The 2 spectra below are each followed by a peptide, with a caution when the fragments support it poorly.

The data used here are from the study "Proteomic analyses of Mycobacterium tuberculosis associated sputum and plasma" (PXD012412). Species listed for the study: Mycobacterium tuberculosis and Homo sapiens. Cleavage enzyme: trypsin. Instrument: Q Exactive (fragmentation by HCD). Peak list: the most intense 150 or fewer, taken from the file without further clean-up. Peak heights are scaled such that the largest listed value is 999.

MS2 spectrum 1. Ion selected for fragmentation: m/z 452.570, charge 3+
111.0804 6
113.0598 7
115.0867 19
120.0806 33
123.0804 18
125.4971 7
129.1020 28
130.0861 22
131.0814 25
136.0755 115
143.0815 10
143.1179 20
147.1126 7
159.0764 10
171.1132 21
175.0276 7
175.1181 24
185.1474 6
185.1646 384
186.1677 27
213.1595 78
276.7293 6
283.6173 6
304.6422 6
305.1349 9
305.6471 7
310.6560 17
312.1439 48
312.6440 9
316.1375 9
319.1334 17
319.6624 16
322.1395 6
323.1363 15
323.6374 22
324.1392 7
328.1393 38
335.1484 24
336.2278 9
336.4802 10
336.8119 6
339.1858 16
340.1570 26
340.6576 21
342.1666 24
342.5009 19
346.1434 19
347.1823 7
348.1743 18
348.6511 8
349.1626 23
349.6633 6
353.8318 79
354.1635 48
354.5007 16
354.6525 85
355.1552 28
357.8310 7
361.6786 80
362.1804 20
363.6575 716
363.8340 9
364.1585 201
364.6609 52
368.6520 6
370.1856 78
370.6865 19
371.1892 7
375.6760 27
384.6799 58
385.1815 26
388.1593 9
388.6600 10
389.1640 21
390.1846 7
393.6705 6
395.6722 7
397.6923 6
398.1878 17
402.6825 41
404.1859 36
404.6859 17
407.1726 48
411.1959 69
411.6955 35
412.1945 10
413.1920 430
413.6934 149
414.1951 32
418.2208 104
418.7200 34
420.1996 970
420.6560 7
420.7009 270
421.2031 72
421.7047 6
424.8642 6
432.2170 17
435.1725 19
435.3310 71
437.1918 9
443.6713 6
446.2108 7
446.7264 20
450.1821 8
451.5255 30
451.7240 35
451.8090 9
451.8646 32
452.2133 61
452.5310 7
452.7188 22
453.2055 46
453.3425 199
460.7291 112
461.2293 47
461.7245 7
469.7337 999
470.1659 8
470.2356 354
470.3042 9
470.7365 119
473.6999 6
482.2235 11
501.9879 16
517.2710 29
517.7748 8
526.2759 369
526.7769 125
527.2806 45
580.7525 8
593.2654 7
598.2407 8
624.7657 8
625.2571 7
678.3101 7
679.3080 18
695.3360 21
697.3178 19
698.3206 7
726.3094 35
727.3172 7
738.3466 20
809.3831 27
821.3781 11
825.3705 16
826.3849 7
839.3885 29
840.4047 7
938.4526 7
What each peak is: none
Best candidate: no peptide assigned

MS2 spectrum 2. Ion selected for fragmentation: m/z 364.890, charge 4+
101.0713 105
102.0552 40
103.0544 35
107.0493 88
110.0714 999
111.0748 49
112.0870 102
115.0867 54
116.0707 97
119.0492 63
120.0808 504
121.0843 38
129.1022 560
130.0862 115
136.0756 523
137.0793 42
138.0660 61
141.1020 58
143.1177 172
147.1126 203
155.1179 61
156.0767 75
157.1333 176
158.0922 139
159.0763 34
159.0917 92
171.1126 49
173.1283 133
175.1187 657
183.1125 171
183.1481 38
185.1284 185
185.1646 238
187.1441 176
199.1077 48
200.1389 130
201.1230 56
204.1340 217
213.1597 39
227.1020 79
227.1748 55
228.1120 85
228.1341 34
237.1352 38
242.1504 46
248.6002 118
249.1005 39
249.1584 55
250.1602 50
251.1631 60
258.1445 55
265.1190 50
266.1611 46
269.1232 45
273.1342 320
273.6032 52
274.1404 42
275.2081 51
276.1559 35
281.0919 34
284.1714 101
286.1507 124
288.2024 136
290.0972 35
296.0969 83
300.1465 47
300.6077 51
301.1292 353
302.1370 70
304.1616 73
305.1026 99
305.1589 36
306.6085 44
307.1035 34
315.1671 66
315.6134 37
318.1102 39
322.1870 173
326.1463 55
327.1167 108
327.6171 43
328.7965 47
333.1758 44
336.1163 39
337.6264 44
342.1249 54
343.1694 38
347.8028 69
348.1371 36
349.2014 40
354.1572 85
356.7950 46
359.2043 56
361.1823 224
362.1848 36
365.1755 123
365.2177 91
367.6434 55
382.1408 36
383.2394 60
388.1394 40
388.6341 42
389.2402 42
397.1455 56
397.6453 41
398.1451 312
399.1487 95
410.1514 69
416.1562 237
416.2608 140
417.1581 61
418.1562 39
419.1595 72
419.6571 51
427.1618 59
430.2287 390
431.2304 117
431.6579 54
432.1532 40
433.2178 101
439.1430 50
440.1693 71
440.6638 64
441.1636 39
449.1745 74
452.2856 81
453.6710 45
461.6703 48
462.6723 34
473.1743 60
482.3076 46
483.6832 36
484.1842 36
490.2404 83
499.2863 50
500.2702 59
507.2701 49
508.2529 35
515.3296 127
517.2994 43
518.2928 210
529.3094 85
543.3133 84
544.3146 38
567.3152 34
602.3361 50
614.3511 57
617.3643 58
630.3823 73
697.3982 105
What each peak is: none
Best candidate: no peptide assigned